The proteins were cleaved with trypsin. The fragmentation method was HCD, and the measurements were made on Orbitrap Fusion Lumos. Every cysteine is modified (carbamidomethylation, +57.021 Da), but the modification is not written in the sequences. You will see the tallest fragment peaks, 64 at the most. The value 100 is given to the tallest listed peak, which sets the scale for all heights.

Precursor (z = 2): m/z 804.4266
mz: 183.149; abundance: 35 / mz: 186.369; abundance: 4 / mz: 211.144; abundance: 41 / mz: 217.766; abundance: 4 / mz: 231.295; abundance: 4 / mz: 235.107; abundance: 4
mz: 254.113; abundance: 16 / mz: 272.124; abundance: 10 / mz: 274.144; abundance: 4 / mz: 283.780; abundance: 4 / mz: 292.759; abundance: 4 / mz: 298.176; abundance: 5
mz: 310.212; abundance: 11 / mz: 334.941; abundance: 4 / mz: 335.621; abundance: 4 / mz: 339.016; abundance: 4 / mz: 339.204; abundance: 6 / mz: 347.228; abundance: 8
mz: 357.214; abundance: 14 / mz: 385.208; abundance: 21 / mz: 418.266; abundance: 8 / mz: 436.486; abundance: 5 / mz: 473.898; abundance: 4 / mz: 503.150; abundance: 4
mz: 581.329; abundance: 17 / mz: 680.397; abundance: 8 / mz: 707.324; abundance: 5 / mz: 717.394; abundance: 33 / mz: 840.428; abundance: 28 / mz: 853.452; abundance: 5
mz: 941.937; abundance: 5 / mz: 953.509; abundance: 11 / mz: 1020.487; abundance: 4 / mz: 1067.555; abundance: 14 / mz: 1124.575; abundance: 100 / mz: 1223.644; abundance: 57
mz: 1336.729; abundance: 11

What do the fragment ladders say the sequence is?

The 2+ precursor at m/z 804.4266 corresponds to a neutral mass of 1606.839 Da.

y ions, from the C-terminus, starting at water plus a proton (19.018):
y? 347.228: +328.210 = an unassigned stretch
y? 418.266: +71.038 = A
y? 581.329: +163.063 = Y
y? 680.397: +99.068 = V
y? 840.428: +160.031 = C(+57.02)
y? 953.509: +113.081 = L/I
y? 1067.555: +114.046 = N
y? 1124.575: +57.020 = G
y? 1223.644: +99.069 = V
y? 1336.729: +113.085 = L/I
Last y -> MH+ (whole peptide): 271.12 = possibly D + R

Reading the b ions from the N-terminus, with a proton (1.007) as the start:
b? 272.124: +271.117 = possibly D + R
b? 385.208: +113.084 = L/I

That gives {271.117}LVGNLCVYA{328.210}; these steps do not settle the rest. I and L are not distinguished.

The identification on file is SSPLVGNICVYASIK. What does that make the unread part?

271.117 = SSP (calculated 271.117)
328.210 = SIK (calculated 328.211)
Total: 1606.839 Da calculated, 1606.839 Da from the precursor.

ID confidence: high, 99%
Explained peaks: 347.23: y3; 418.27: y4; 581.33: y5; 680.40: y6; 840.43: y7; 953.51: y8; 1067.56: y9; 1124.58: y10; 1223.64: y11; 1336.73: y12; 717.39: y13 2+; 272.12: b3; 385.21: b4; 254.11: b3-H2O; 357.21: a4; 183.15: int PL-CO; 211.14: int PL; 235.11: int YA; 298.18: int SPL; 310.21: int PLV